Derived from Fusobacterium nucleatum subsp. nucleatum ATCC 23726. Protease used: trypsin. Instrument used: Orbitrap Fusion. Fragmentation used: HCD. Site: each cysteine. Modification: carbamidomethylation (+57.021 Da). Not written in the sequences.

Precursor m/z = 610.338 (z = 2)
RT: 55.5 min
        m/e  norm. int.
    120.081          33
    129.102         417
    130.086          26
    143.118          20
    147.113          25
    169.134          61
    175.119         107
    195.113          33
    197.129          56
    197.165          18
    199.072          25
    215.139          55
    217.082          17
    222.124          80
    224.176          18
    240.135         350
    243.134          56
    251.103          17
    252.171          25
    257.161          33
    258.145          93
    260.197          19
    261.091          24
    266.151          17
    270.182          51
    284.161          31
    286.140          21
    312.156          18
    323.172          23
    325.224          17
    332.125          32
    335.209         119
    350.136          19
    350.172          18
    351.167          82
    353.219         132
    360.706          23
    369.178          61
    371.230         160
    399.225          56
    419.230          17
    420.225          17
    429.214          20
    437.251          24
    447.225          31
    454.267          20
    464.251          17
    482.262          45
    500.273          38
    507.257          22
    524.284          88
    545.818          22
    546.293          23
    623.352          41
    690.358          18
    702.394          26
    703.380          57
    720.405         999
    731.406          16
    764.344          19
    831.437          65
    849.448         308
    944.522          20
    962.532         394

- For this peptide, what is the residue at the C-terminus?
  It is arginine (R).

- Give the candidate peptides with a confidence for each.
  EKLEPVSYVR [very strong, 99%]

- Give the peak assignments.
  internal-PV-CO 169.134, y1 175.119, internal-PV 197.129, internal-LE-CO 215.139, b2-H2O 240.135, internal-LE 243.134, internal-SY 251.103, y2-NH3 257.161, b2 258.145, internal-PVS-H2O 266.151, internal-PVS 284.161, internal-VSY 350.172, b3-H2O 353.219, y6(2+) 360.706, b3 371.230, y3-NH3 420.225, y3 437.251, internal-PVSY 447.225, b4-H2O 482.262, b4 500.273, y4-NH3 507.257, y4 524.284, y9(2+) 545.818, internal-PVSYV 546.293, y5 623.352, y6-H2O 702.394, y6-NH3 703.380, y6 720.405, y7-H2O 831.437, y7 849.448, y8-H2O 944.522, y8 962.532

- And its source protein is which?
  Trigger factor (tig, Q8R5Z2), residues 82 to 91.

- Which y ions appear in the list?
  y1, y3, y4, y5, y6, y7, y8 and y9.